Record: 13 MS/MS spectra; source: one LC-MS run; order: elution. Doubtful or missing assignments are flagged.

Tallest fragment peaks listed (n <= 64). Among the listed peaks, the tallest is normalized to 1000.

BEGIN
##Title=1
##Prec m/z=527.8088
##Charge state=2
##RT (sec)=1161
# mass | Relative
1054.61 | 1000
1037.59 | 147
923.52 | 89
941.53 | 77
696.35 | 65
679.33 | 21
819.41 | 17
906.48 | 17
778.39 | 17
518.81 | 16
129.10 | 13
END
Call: NPRRGDVKL
Probability correct: 90%
PTMs: none
Formula: C44H79N17O13
Precursor error: -1.2 ppm
Intensity explained: 83%
Assigned peaks:
1054.61,parent
923.52,b8
696.35,b6
679.33,b6-17
906.48,b8-17
778.39,b7-17
518.81,parent-18^2

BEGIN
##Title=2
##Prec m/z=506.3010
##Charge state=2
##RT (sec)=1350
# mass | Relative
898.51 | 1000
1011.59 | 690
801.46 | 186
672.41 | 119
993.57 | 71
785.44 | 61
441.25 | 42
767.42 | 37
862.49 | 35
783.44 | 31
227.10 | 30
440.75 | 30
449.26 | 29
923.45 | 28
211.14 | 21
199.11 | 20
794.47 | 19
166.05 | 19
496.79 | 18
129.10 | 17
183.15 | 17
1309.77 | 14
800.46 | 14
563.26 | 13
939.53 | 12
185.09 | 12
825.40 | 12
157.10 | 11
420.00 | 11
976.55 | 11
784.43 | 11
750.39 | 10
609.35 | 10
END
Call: IPEGKRAQL
Probability correct: 95%
PTMs: none
Formula: C44H78N14O13
Precursor error: +0.2 ppm
Intensity explained: 84%
Assigned peaks:
898.51,y8
1011.59,parent
801.46,y7
672.41,y6
441.25,y8-17^2
862.49,b8-18
783.44,y7-18
227.10,PE internal
440.75,b8^2
211.14,b2
199.11,PE-28 internal
183.15,a2
784.43,y7-17

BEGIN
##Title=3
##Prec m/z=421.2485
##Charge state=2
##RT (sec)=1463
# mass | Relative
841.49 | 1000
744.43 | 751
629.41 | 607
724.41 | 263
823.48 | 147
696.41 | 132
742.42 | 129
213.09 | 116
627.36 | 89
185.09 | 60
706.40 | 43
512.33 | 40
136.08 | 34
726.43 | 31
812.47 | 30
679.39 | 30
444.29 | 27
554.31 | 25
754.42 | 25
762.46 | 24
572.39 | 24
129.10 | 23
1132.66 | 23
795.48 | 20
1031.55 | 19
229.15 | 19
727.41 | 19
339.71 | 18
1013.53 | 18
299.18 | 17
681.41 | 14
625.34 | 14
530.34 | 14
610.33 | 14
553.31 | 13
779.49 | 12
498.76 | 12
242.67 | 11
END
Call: PDGKRAVV
Probability correct: 99%
PTMs: none
Formula: C36H64N12O11
Precursor error: +0.8 ppm
Intensity explained: 80%
Assigned peaks:
841.49,parent
744.43,y7
629.41,y6
724.41,b7
696.41,a7
213.09,b2
185.09,a2
706.40,b7-18
726.43,y7-18
444.29,y4
554.31,b5
572.39,y5
727.41,y7-17
625.34,b6

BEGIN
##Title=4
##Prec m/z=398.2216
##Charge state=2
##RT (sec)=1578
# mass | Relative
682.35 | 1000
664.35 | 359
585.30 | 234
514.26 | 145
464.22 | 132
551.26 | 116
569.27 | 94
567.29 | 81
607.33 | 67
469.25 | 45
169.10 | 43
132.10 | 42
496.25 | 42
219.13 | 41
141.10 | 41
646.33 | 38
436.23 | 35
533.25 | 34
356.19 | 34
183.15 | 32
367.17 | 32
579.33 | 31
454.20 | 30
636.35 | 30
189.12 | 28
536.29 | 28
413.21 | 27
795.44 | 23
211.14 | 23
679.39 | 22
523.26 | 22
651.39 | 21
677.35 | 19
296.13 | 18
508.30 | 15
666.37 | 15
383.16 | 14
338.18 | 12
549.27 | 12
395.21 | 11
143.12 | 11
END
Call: IPATGHSL
Probability correct: 99%
PTMs: none
Formula: C35H58N10O11
Precursor error: -0.0 ppm
Intensity explained: 82%
Assigned peaks:
682.35,y7
664.35,b7
585.30,y6
514.26,y5
464.22,PATGH internal
551.26,PATGHS internal
567.29,y6-18
169.10,PA internal
132.10,y1
496.25,y5-18
219.13,y2
141.10,PA-28 internal
646.33,b7-18
356.19,y3
183.15,a2
367.17,ATGH internal
413.21,y4
795.44,parent
211.14,b2
296.13,TGH internal
383.16,TGHS internal
338.18,y3-18
395.21,y4-18

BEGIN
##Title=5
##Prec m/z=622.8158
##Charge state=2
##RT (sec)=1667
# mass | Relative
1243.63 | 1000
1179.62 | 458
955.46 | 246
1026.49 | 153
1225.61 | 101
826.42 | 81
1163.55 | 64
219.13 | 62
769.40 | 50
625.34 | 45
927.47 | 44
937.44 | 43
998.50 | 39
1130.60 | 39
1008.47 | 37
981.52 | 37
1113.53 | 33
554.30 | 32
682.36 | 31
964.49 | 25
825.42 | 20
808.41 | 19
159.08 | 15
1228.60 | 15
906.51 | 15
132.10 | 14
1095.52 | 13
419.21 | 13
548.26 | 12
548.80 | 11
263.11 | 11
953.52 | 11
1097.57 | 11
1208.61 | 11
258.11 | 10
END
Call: SPRGGVAGSGEASL
Probability correct: 99%
PTMs: none
Formula: C50H85N17O20
Precursor error: +1.1 ppm
Intensity explained: 33%
Assigned peaks:
955.46,b11
1026.49,b12
826.42,b10
219.13,y2
769.40,b9
625.34,b7
927.47,a11
937.44,b11-18
998.50,a12
1113.53,b13
554.30,b6
682.36,b8
808.41,b10-18
132.10,y1
1095.52,b13-18
548.26,b13-18^2
258.11,GEA internal

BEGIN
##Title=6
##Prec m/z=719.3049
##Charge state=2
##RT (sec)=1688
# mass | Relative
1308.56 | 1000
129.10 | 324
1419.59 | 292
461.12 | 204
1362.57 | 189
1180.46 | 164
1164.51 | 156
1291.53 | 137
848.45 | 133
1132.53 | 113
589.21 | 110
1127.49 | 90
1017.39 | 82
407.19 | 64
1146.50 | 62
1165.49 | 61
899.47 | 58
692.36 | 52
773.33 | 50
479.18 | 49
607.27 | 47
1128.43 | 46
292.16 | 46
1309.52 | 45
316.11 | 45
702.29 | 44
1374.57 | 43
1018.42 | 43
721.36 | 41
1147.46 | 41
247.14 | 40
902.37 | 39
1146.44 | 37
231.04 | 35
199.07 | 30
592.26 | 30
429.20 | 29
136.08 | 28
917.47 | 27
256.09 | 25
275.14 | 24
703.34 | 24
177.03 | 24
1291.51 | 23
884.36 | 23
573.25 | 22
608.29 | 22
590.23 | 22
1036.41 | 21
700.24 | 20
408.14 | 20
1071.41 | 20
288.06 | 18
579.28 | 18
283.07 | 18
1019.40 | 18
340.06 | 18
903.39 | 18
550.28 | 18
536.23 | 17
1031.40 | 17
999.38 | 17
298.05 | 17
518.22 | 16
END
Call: not identified

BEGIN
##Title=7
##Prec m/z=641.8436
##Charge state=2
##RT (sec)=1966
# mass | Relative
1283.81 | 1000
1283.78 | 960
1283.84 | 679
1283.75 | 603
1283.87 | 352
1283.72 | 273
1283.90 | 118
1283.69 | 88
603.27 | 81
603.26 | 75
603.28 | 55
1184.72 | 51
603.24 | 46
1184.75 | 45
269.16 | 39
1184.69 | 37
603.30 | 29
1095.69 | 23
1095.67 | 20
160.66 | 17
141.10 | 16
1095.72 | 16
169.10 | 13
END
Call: unknown

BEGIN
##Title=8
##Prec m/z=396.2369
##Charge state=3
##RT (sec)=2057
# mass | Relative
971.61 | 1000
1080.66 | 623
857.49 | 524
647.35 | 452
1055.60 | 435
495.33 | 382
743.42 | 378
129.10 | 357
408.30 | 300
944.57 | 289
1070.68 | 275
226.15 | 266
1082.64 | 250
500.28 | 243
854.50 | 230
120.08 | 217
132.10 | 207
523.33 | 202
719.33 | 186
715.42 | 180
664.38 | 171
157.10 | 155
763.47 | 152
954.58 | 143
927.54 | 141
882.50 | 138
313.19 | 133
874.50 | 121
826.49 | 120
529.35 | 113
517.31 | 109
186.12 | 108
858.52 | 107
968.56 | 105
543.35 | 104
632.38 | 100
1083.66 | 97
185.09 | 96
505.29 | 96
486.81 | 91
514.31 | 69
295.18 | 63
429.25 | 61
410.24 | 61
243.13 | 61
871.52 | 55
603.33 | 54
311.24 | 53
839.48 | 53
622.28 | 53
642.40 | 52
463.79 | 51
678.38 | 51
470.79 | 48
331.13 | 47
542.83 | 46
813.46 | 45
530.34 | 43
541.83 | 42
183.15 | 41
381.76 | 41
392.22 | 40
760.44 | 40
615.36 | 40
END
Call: SPKPLFRTQL
Probability correct: 99%
PTMs: none
Formula: C55H91N15O14
Precursor error: +1.6 ppm
Intensity explained: 41%
Assigned peaks:
857.49,y7-17
647.35,y5-17
1055.60,b9
495.33,a5
743.42,PLFRTQ internal
1082.64,y9-17
500.28,y4-17
132.10,y1
523.33,b5
664.38,y5
157.10,b3^2
927.54,b8
313.19,b3
826.49,b7
517.31,y4
185.09,b2
514.31,PLFR internal
295.18,b3-18
429.25,y7-17^2
410.24,b4
243.13,y2-17
760.44,y6-17
615.36,PLFRT internal

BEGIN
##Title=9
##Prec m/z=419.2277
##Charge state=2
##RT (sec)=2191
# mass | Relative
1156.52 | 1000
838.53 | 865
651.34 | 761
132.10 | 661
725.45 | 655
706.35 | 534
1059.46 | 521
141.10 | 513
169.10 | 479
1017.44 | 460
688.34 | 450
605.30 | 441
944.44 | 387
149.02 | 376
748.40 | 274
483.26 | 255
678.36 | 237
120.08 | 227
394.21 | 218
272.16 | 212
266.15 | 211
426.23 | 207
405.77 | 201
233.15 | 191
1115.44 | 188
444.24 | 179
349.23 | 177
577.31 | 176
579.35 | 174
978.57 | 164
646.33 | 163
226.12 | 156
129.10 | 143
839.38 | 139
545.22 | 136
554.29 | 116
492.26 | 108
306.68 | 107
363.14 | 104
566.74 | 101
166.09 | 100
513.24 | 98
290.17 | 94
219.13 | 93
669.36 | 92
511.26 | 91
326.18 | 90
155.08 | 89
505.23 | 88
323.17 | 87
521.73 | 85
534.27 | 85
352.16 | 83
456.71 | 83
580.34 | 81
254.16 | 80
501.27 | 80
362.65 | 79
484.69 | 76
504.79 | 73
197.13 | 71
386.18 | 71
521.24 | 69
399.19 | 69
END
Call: APPAGPGGTL
Probability correct: 99%
PTMs: none
Formula: C37H60N10O12
Precursor error: +1.9 ppm
Intensity explained: 43%
Assigned peaks:
651.34,y8-18
132.10,y1
706.35,b9
141.10,a2
169.10,b2
688.34,b9-18
605.30,b8
748.40,y9-18
483.26,y6-18
394.21,b5
272.16,y3-18
266.15,b3
426.23,y5-18
233.15,y2
444.24,y5
577.31,a8
226.12,PAG internal
554.29,y7-18
290.17,y3
155.08,GP internal
323.17,PPAG internal
501.27,y6

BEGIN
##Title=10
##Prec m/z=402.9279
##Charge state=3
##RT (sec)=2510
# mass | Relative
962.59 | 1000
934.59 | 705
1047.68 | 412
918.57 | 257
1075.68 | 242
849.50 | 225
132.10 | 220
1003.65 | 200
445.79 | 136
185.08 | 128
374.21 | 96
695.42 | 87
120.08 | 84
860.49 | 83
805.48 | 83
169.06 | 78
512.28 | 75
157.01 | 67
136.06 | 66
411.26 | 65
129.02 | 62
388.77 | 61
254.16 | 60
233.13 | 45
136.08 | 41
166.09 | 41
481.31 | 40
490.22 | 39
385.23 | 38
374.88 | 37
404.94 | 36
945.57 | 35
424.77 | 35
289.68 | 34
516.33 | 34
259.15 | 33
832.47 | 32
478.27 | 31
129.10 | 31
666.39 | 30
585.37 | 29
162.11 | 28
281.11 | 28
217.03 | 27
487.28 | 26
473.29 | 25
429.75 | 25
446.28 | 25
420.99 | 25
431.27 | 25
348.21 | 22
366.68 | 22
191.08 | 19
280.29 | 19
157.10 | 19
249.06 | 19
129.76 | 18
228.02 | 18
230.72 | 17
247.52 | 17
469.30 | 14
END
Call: unknown

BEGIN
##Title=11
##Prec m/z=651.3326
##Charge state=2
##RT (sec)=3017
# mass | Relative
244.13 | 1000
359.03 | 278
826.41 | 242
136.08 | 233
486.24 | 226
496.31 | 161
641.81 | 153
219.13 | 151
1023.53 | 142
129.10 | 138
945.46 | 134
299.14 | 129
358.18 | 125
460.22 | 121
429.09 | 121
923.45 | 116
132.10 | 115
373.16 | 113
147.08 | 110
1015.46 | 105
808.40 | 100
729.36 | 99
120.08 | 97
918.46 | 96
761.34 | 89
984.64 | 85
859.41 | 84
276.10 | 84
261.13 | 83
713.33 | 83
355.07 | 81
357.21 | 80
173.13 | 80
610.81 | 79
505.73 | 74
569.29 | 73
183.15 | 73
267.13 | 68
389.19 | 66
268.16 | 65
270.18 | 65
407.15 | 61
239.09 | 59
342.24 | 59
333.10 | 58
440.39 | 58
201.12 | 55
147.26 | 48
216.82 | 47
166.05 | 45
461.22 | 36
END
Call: no reliable match

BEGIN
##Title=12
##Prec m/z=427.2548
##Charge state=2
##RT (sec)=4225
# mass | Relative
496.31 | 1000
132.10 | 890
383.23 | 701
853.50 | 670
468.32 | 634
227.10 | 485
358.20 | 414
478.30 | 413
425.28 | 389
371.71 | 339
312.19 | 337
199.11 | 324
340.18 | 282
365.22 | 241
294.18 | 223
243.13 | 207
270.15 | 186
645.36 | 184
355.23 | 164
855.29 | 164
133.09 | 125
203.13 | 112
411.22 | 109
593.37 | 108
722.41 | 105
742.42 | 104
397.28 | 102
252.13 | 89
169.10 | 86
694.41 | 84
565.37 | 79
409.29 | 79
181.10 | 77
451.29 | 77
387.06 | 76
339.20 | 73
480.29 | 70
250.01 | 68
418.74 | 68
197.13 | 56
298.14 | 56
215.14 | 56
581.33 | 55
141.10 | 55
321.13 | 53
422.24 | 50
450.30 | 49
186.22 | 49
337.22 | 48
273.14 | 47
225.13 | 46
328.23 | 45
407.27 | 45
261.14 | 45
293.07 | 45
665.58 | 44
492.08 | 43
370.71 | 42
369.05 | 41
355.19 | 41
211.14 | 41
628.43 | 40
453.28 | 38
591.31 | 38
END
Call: APTLLPEL
Probability correct: 95%
PTMs: none
Formula: C40H68N8O12
Precursor error: -0.7 ppm
Intensity explained: 77%
Assigned peaks:
496.31,b5
132.10,y1
383.23,b4
853.50,parent
468.32,a5
227.10,PE internal
358.20,y3
478.30,b5-18
425.28,PTLL internal
312.19,PTL internal
199.11,PT internal
340.18,y3-18
365.22,b4-18
294.18,PTL-18 internal
243.13,y2-18
270.15,b3
355.23,a4
593.37,b6
722.41,b7
252.13,b3-18
169.10,b2
694.41,a7
565.37,a6
181.10,PT-18 internal
418.74,parent-17^2
197.13,TL-18 internal
215.14,TL internal
141.10,a2
328.23,TLL internal
261.14,y2
211.14,LP internal

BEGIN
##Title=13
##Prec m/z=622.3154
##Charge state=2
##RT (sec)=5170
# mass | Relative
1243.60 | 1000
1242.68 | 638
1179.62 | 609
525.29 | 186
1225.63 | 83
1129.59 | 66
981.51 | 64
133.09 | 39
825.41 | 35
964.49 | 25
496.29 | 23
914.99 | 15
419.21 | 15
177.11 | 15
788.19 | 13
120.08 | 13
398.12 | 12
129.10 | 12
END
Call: none found

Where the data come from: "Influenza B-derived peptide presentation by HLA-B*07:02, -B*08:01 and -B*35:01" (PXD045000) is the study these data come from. Sample: Homo sapiens. Experimental condition: strain: C1R.B*07:02; material: B-lymphoblastoid cells; genotype: transfected with HLA-B*07:02; treatment: uninfected; extract: HLA class I peptides immunopurified with W6/32 antibody; fraction: pool 9. Enzyme: none (no digestion step). MS/MS acquired on Q Exactive.